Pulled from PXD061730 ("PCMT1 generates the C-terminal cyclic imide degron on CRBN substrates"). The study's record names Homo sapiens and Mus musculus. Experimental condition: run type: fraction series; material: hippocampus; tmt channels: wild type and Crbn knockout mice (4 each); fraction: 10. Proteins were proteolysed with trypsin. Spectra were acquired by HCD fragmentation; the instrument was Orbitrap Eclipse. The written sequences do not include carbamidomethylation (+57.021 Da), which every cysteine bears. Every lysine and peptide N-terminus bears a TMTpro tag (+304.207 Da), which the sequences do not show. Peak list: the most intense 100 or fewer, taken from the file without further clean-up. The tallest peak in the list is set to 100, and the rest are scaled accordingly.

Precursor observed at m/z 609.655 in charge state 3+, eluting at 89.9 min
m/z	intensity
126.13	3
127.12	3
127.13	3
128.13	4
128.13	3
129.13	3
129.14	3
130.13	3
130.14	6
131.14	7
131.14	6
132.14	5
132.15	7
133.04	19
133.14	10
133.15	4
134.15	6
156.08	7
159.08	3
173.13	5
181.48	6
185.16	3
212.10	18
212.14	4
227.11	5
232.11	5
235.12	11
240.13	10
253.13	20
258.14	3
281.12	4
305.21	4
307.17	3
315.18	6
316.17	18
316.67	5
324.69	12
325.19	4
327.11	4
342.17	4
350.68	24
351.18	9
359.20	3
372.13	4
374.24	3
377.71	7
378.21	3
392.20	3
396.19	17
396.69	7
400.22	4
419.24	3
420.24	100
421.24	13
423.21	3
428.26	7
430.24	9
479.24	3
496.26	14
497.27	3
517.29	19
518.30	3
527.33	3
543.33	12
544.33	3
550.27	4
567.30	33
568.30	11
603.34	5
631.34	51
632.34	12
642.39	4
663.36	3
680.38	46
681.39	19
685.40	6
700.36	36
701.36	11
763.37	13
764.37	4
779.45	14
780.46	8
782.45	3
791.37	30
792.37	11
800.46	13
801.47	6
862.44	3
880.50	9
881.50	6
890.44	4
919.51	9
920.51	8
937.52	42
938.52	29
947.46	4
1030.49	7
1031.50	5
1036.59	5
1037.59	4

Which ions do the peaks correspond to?
156.08 -> y1 +H | 253.13 -> y2 +P | 496.26 -> y4 +SR | 567.30 -> y5 +A | 680.38 -> y6 +L | 779.45 -> y7 +V | 880.50 -> y8 +T | 937.52 -> y9 +G | 1036.59 -> y10 +V | 420.24 -> b1 +D | 517.29 -> b2 +P | 631.34 -> b3 +N | 791.37 -> b4 +C | 890.44 -> b5 +V | 947.46 -> b6 +G | 235.12 -> y2-H2O | 392.20 -> y3-NH3 | 479.24 -> y4-NH3 | 550.27 -> y5-NH3 | 663.36 -> y6-NH3 | 919.51 -> y9-H2O | 1030.49 -> b7-H2O | 603.34 -> a3 | 763.37 -> a4 | 862.44 -> a5 | 159.08 -> int. GT | 212.10 -> int. PN | 240.13 -> int. VGT-H2O | 258.14 -> int. VGT | 315.18 -> int. ASR | 372.13 -> int. PNC | 428.26 -> int. LASR | 133.04 -> immonium C(cam) | 305.21 -> cleaved tag | 126.13 -> tag reporter | 127.12 -> tag reporter | 127.13 -> tag reporter | 128.13 -> tag reporter | 128.13 -> tag reporter | 129.13 -> tag reporter | 129.14 -> tag reporter | 130.13 -> tag reporter | 130.14 -> tag reporter | 131.14 -> tag reporter | 131.14 -> tag reporter | 132.14 -> tag reporter | 132.15 -> tag reporter | 133.14 -> tag reporter | 133.15 -> tag reporter | 134.15 -> tag reporter | 421.24 -> b1 iso1 | 497.27 -> y4 iso1 | 518.30 -> b2 iso1 | 568.30 -> y5 iso1 | 632.34 -> b3 iso1 | 681.39 -> y6 iso1 | 764.37 -> a4 iso1 | 780.46 -> y7 iso1 | 792.37 -> b4 iso1 | 881.50 -> y8 iso1 | 920.51 -> y9-H2O iso1 | 938.52 -> y9 iso1 | 1031.50 -> b7-H2O iso1 | 1037.59 -> y10 iso1

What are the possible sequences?
DPNCVGTVLASRPH
Reliability: 99%